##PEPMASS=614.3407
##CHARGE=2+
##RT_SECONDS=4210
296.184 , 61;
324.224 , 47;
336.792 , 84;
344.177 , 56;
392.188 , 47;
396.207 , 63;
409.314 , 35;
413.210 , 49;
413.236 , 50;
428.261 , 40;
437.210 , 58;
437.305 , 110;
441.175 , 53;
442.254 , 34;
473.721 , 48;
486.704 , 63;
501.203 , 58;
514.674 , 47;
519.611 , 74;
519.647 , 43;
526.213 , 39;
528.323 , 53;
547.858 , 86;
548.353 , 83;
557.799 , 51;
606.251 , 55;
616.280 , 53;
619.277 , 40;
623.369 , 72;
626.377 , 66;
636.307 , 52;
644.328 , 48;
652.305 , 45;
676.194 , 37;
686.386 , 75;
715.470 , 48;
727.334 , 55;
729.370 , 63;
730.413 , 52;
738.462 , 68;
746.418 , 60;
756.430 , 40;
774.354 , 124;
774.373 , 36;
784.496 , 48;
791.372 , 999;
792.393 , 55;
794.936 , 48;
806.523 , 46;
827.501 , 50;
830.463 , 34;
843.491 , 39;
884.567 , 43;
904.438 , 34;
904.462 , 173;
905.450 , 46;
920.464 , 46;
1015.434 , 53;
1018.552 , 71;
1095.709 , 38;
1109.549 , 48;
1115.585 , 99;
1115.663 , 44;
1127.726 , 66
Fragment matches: y7 (791.37), y8 +L (904.46), y10++ +PL (557.80), b3 +LPL (324.22), b4 +L (437.31), y5-H2O (619.28), y7-NH3 (774.35), a4 (409.31)
Leading candidate: LPLLPGNSFNR (35%) / other (65%)

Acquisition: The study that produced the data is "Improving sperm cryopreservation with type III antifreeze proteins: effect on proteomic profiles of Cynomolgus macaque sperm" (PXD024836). Conditions of this sample: organism: Macaca fascicularis; material: sperm. The digestion used trypsin. The spectra were recorded on timsTOF Pro.